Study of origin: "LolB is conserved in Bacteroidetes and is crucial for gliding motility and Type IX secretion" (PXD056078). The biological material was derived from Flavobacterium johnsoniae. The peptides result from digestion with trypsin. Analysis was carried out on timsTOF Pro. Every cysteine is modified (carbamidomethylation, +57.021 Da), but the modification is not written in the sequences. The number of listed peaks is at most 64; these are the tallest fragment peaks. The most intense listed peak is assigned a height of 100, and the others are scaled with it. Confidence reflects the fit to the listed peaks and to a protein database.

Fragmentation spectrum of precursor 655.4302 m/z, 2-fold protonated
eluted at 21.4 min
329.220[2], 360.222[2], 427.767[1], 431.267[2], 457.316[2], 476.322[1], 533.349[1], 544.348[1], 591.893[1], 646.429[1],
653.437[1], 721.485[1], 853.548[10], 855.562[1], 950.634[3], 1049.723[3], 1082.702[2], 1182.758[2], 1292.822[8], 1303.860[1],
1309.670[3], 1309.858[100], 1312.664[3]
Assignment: KVTKPVLLAVNK [firm]
PTMs: none; Elemental formula: C61H112N16O15; Explained intensity: 85%; Bond coverage: 8 of 11; Protein: GTPase Der (der, A5FIR0); Protein's organism: Flavobacterium johnsoniae; Order not fixed by the main ion series: K1-V2, P5-V6, N11-K12
Assignments: 329.220: b3 | 360.222: y3 | 431.267: y4 | 457.316: b4 | 533.349: y10-NH3++ | 544.348: y5 | 646.429: prec-H2O++ | 653.437: b6 | 853.548: y8 | 950.634: b9 | 1049.723: b10 | 1082.702: y10 | 1309.858: prec